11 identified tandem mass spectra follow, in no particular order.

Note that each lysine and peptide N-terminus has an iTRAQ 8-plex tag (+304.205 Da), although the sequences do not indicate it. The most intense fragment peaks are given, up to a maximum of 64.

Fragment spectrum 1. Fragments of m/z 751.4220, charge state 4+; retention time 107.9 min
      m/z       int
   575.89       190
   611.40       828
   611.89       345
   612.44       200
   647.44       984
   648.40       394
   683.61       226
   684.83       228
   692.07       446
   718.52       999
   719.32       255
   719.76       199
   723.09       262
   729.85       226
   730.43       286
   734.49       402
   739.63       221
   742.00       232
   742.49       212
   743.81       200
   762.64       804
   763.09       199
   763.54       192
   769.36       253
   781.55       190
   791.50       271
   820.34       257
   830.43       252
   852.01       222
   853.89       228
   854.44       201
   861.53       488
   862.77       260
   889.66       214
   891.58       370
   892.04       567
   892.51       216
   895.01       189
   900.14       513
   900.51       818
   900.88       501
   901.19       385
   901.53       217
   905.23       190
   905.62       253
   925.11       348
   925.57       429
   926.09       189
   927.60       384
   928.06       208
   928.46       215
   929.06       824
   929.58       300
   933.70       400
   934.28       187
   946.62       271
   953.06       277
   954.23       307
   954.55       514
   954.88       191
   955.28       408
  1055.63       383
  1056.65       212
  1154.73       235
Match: NLADKAPSMVAAAVTYSKPR - 99%
Mass error: -18.7 ppm
Protein: ATP synthase F(0) complex subunit g, mitochondrial (Atp5mg, Q6PDU7)
Measured neutral mass: 3001.659 Da
Residues whose order the peaks leave open: N1-D4, P7-A11, S17-R20
Peaks accounted for: 791.50 y4; 954.55 y5; 1055.63 y6; 1154.73 y7; 891.58 y14^2; 762.64 y16^3; 718.52 b4; 575.89 b5^2; 611.40 b6^2; 853.89 b11^2; 889.66 b12^2; 925.11 b13^2; 1056.65 y6 13C

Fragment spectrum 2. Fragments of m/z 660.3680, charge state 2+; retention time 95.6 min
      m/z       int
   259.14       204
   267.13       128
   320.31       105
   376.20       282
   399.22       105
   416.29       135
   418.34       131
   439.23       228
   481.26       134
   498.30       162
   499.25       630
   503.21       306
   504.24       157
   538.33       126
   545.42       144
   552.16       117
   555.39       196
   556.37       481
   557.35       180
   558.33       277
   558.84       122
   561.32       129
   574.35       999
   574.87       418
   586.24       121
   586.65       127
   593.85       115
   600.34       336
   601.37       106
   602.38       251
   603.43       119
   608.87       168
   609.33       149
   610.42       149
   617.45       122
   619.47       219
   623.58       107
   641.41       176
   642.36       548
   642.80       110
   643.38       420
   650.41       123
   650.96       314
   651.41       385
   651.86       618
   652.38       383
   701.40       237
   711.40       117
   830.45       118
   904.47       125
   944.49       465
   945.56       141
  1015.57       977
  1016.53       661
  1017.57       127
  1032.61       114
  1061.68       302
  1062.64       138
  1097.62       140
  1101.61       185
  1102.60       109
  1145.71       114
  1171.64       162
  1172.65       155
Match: ANEVWGALR - 99%
Mass error: -6.5 ppm
Measured neutral mass: 1318.721 Da
Residues whose order the peaks leave open: G6-A7
Peaks accounted for: 416.29 y4; 602.38 y5; 701.40 y6; 830.45 y7; 944.49 y8; 376.20 b1; 619.47 b3; 904.47 b5; 1032.61 b7; 1145.71 b8; 399.22 y4-17; 651.41 parent-18^2; 603.43 y5 13C; 945.56 y8 13C

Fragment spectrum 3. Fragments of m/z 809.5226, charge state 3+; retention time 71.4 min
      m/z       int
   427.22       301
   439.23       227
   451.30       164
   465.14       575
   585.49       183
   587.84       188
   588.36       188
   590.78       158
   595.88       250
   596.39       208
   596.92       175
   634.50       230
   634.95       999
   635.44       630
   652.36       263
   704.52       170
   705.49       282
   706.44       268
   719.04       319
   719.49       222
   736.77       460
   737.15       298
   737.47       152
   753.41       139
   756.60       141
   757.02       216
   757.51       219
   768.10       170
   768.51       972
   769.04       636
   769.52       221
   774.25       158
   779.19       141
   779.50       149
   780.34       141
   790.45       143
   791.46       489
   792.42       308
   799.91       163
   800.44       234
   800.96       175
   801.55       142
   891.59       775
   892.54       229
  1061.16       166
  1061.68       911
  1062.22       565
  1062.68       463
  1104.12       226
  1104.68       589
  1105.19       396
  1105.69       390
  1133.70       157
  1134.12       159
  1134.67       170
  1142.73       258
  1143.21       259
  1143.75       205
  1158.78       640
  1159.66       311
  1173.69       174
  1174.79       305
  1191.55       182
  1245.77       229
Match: KKVPAVPETLK - 98%
Mass error: -10.2 ppm
Measured neutral mass: 2425.546 Da
Residues whose order the peaks leave open: P7-E8, T9-L10
Peaks accounted for: 451.30 y1; 891.59 y5; 1061.68 y7; 1158.78 y8; 737.47 b1; 585.49 b2^2; 634.95 b3^2; 719.04 b5^2; 768.51 b6^2; 588.36 b8^3; 892.54 y5 13C; 1159.66 y8 13C

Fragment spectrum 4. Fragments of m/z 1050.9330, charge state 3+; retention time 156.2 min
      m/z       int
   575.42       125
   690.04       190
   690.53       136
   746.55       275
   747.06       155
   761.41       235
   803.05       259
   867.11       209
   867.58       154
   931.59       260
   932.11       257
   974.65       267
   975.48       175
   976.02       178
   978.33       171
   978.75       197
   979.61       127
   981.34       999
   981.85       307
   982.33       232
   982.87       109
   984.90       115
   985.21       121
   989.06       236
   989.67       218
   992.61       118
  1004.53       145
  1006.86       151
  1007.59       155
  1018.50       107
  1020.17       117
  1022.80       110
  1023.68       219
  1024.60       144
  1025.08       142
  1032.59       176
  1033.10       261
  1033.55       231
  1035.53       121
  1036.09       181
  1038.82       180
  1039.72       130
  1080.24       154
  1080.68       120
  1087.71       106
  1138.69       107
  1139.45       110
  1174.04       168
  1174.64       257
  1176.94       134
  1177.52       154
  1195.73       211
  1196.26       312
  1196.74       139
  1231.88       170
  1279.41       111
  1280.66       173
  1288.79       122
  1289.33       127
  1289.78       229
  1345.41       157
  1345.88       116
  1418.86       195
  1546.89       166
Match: KIISLSQLLQEDSLNVADLSSLR - 99%
Mass error: -11.1 ppm
Measured neutral mass: 3149.777 Da
Residues whose order the peaks leave open: K1-Q7, N15-V16, S20-R23
Peaks accounted for: 575.42 y5; 690.53 y6; 761.41 y7; 974.65 y9; 1087.71 y10; 1174.64 y11; 1289.78 y12; 1418.86 y13; 1546.89 y14; 690.04 b7^2; 746.55 b8^2; 803.05 b9^2; 867.11 b10^2; 931.59 b11^2; 989.06 b12^2; 1195.73 b16^2; 1288.79 b18^2; 1345.41 b19^2; 975.48 y9 13C

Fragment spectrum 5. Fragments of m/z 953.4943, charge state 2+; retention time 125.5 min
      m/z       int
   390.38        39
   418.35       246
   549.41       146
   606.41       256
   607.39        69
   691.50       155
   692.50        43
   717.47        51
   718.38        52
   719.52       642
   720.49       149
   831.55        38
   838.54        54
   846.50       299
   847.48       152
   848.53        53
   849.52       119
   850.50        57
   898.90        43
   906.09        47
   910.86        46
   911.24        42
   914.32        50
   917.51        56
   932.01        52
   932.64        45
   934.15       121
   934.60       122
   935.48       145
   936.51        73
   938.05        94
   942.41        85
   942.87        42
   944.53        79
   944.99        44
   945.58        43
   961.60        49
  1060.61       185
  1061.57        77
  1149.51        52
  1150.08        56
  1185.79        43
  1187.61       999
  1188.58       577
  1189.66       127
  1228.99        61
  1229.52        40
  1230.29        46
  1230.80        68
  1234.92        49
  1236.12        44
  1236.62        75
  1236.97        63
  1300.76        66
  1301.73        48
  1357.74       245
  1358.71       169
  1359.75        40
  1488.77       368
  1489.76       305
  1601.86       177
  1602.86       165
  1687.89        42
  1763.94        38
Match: IMGIPEDEQMGLLR - 99%
Mass error: -14.0 ppm
Protein: Myosin-9 (Myh9, Q62812)
Measured neutral mass: 1904.974 Da
Residues whose order the peaks leave open: P5-E6, Q9-R14
Peaks accounted for: 717.47 y6; 846.50 y7; 961.60 y8; 1187.61 y10; 1357.74 y12; 1488.77 y13; 418.35 b1; 549.41 b2; 606.41 b3; 719.52 b4; 1060.61 b7; 1189.66 b8; 1601.86 b12-17; 390.38 a1; 691.50 a4; 917.51 a6; 607.39 b3 13C; 720.49 b4 13C; 847.48 y7 13C; 1061.57 b7 13C; 1188.58 y10 13C; 1358.71 y12 13C; 1489.76 y13 13C; 1602.86 b12-17 13C

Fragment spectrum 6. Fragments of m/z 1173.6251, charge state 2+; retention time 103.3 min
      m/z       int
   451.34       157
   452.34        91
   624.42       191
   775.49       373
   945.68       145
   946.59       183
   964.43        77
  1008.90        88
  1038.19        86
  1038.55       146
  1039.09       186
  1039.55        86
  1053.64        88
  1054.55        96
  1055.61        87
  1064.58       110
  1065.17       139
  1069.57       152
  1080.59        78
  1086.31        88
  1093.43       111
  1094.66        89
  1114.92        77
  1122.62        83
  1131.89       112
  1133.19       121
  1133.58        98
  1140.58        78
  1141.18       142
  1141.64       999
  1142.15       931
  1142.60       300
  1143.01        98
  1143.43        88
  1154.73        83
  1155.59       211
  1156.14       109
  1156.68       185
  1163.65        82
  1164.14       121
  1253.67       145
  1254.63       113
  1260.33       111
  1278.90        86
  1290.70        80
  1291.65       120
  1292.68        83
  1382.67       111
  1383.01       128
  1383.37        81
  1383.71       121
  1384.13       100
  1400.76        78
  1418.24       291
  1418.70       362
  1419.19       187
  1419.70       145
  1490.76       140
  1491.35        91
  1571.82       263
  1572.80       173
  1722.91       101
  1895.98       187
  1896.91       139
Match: FGDLSSASAIM(+15.99)GNPQVK - 99%
Mass error: -6.6 ppm
Protein: Hemoglobin subunit beta-2 (P11517)
Measured neutral mass: 2345.236 Da
Residues whose order the peaks leave open: G2-D3, L4-S8, G12-N13, P14-V16
Peaks accounted for: 451.34 y1; 775.49 y4; 946.59 y6; 1722.91 y14; 452.34 b1; 624.42 b3; 1069.57 b8; 1140.58 b9; 1253.67 b10; 1400.76 b11; 1571.82 b13; 1895.98 b16; 1418.70 y11-17; 964.43 b7-18; 1122.62 b9-18; 1382.67 b11-18; 1254.63 b10 13C; 1572.80 b13 13C; 1896.91 b16 13C

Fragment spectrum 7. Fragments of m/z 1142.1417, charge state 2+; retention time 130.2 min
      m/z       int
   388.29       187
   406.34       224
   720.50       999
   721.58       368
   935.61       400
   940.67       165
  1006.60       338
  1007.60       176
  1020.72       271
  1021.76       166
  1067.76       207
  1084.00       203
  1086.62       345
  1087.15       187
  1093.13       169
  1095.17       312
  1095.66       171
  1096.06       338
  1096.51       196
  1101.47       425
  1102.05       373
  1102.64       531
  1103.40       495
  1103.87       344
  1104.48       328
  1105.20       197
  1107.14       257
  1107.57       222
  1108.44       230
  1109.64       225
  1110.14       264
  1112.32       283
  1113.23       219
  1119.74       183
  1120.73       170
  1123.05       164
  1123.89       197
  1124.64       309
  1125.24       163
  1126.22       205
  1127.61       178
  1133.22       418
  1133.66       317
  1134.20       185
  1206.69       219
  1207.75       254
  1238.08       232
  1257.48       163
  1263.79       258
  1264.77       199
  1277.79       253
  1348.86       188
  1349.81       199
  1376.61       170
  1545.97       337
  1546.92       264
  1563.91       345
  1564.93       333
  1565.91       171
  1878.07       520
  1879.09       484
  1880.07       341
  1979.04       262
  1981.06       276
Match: TPIGSFLGSLASQPATK - 99%
Mass error: -17.8 ppm
Protein: Acetyl-CoA acetyltransferase, mitochondrial (Acat1, P17764)
Measured neutral mass: 2282.269 Da
Residues whose order the peaks leave open: P2-L7, S12-Q13, P14-K17
Peaks accounted for: 720.50 y4; 935.61 y6; 1006.60 y7; 1119.74 y8; 1206.69 y9; 1263.79 y10; 1878.07 y16; 406.34 b1; 1020.72 b7; 1277.79 b10; 1348.86 b11; 1563.91 b13; 1102.64 y8-17; 1545.97 b13-18; 1133.22 parent-18^2; 721.58 y4 13C; 1007.60 y7 13C; 1021.76 b7 13C; 1264.77 y10 13C; 1349.81 b11 13C; 1564.93 b13 13C; 1879.09 y16 13C

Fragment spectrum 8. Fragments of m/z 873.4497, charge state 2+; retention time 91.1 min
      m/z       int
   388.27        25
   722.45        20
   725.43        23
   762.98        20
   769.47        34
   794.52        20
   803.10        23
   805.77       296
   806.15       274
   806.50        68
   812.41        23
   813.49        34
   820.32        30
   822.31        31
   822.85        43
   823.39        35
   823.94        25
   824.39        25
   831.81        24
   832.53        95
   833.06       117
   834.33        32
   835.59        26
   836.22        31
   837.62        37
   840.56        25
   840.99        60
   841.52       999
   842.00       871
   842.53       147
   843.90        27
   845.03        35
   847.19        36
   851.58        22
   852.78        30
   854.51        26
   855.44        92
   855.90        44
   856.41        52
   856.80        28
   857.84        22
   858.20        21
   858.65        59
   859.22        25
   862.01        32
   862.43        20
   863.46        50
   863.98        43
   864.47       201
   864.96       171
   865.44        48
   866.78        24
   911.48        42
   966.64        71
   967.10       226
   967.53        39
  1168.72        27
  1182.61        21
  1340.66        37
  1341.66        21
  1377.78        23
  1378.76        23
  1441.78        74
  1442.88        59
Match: TGTGTLSVFGM(+15.99)QAR - 90%
Mass error: -13.5 ppm
Protein: Thymidylate synthase (Tyms, P45352)
Measured neutral mass: 1744.885 Da
Residues whose order the peaks leave open: G2-T3, G4-T5, S7-V8, G10-R14
Peaks accounted for: 725.43 y6; 911.48 y8; 1182.61 y11; 1340.66 y13; 722.45 b5; 835.59 b6; 1168.72 b9; 864.47 parent-18^2; 1341.66 y13 13C

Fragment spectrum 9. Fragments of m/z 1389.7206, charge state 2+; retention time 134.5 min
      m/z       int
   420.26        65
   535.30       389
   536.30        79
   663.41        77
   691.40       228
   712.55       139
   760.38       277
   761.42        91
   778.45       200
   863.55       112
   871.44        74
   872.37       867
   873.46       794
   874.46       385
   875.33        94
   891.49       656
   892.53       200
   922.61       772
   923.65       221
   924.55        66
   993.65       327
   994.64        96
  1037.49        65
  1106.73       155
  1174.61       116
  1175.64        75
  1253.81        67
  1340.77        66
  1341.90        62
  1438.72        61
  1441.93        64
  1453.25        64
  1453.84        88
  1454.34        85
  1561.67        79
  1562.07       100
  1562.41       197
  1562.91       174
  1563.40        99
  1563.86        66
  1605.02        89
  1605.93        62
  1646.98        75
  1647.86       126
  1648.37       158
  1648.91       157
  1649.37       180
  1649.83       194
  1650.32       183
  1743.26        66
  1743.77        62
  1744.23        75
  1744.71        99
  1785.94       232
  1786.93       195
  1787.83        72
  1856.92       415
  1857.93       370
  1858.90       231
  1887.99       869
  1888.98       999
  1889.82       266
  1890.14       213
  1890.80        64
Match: DDGVSIPGEYTSFLAPISSSK - 99%
Mass error: -11.4 ppm
Protein: Protein arginine N-methyltransferase 5 (Prmt5, A6KGU5)
Measured neutral mass: 2777.427 Da
Residues whose order the peaks leave open: G3-V4, P7-E9, P16-I17, S18-K21
Peaks accounted for: 712.55 y4; 922.61 y6; 993.65 y7; 1106.73 y8; 1253.81 y9; 1340.77 y10; 1441.93 y11; 1605.02 y12; 1887.99 y15; 420.26 b1; 535.30 b2; 691.40 b4; 778.45 b5; 891.49 b6; 1174.61 b9; 1438.72 b11; 1785.94 b14; 1856.92 b15; 760.38 b5-18; 663.41 a4; 863.55 a6; 536.30 b2 13C; 761.42 b5-18 13C; 892.53 b6 13C; 923.65 y6 13C; 994.64 y7 13C; 1175.64 b9 13C; 1341.90 y10 13C; 1605.93 y12 13C; 1786.93 b14 13C; 1857.93 b15 13C; 1888.98 y15 13C

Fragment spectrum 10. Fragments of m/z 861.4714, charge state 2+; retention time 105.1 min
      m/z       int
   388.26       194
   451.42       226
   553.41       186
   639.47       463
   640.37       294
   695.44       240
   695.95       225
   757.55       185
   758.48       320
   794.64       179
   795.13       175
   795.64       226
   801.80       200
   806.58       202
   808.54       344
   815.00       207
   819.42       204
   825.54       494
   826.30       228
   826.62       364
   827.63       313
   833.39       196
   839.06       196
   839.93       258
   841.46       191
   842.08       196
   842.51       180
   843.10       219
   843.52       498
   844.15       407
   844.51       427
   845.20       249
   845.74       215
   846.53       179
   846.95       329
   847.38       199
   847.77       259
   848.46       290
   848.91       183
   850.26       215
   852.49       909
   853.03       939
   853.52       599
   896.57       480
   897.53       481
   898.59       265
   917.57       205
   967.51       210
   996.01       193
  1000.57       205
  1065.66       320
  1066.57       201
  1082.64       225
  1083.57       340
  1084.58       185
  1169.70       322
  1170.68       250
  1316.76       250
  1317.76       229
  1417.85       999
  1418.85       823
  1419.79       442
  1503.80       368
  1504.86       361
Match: TFSWASVTSK - 99%
Mass error: -19.0 ppm
Measured neutral mass: 1720.928 Da
Residues whose order the peaks leave open: S6-V7, T8-S9
Peaks accounted for: 451.42 y1; 639.47 y3; 825.54 y5; 896.57 y6; 1082.64 y7; 1169.70 y8; 1316.76 y9; 553.41 b2; 640.37 b3; 897.53 b5; 1083.57 b7; 808.54 b4-18 or y5-17; 1065.66 y7-17 or b7-18; 852.49 parent-18^2; 898.59 b5 13C; 1084.58 b7 13C; 1170.68 y8 13C; 1317.76 y9 13C

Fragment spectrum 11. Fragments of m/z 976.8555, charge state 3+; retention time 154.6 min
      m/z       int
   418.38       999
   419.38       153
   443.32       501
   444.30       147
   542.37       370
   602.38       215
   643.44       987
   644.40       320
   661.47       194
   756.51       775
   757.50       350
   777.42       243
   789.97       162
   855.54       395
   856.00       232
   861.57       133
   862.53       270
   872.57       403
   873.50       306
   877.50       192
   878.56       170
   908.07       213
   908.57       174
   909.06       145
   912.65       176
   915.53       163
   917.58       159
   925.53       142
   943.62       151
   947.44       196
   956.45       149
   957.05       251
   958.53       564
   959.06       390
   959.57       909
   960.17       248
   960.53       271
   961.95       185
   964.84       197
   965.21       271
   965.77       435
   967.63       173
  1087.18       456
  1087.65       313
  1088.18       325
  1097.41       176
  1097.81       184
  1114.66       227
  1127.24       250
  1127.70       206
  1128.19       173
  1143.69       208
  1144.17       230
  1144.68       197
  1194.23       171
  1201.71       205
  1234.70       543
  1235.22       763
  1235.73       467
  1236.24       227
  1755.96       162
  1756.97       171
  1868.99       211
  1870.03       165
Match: IPADVDPLTITSSLSSDGVLTVNGPR - 90%
Mass error: -10.6 ppm
Protein: Alpha-crystallin B chain (Cryab, P23928)
Measured neutral mass: 2927.545 Da
Residues whose order the peaks leave open: P2-D6, L8-L14, S16-D17, N23-R26
Peaks accounted for: 443.32 y4; 542.37 y5; 643.44 y6; 756.51 y7; 855.54 y8; 912.65 y9; 1114.66 y11; 1201.71 y12; 959.06 y19^2; 418.38 b1; 915.53 b6; 908.07 b15^2; 1087.18 b19^2; 1143.69 b20^2; 1194.23 b21^2; 1234.70 b22-18^2; 419.38 b1 13C; 444.30 y4 13C; 644.40 y6 13C; 757.50 y7 13C

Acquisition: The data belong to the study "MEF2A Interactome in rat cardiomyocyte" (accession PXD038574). In terms of species, the sample is from Rattus norvegicus. Digestion enzyme: trypsin. Instrument: Orbitrap Fusion, CID. MS2 resolution: low (0.5 m/z tolerance).